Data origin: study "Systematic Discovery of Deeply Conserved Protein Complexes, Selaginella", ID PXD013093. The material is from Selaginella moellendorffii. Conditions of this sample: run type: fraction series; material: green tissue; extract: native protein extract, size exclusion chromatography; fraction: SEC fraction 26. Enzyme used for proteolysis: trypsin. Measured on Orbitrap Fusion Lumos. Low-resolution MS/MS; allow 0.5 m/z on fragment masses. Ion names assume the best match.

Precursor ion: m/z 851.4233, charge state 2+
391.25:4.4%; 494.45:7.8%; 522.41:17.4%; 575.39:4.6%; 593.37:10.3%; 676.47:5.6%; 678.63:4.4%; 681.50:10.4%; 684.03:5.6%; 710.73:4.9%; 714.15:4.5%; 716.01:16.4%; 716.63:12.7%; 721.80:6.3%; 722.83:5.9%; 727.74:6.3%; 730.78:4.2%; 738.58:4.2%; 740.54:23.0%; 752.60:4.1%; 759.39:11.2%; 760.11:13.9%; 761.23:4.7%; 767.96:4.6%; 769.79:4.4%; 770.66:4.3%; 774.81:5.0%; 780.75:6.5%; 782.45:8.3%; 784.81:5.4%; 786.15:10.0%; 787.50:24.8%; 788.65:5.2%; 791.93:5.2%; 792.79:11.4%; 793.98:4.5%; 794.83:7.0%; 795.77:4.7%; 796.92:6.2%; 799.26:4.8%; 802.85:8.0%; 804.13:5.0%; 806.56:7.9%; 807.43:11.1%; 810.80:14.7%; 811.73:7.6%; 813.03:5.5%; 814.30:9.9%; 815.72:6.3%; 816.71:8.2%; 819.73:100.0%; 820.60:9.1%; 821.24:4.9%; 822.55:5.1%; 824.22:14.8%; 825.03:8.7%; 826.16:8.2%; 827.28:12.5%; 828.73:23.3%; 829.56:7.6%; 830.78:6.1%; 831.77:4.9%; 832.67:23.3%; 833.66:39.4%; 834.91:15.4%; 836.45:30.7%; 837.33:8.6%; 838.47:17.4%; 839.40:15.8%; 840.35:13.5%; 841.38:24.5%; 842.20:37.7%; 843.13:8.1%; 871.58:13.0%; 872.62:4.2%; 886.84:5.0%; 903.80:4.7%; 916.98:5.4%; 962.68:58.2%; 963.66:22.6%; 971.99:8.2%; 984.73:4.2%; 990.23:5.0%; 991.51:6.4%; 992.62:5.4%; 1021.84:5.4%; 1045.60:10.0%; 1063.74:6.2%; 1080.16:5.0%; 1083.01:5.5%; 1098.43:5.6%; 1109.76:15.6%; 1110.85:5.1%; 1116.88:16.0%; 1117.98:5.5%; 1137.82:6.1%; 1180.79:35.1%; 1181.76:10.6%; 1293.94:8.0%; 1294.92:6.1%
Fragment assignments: 681.50: y7+, 962.68: y10+ +PAL, 1109.76: y11+ +M[Oxidation], 1180.79: y12+ +A, 1293.94: y13+ +I, 716.01: y14++ +H, 522.41: b5+, 593.37: b6+ +A, 740.54: b7+ +M[Oxidation], 391.25: b4-H2O+, 575.39: b6-H2O+, 494.45: a5+, 842.20: p-H2O++, 963.66: y10+ isotope, 1110.85: y11+ isotope, 1181.76: y12+ isotope, 1294.92: y13+ isotope
Sequences that fit:
* SPSHIAM[Oxidation]PALGFGSGTR (confidence 0.98)
Mods: oxidation on M7; Backbone bonds with an ion: 6 of 16; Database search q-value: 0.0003; Precursor neutral mass: 1700.832 Da; Order taken from the database: S1-S3, P8-L10, G11-R17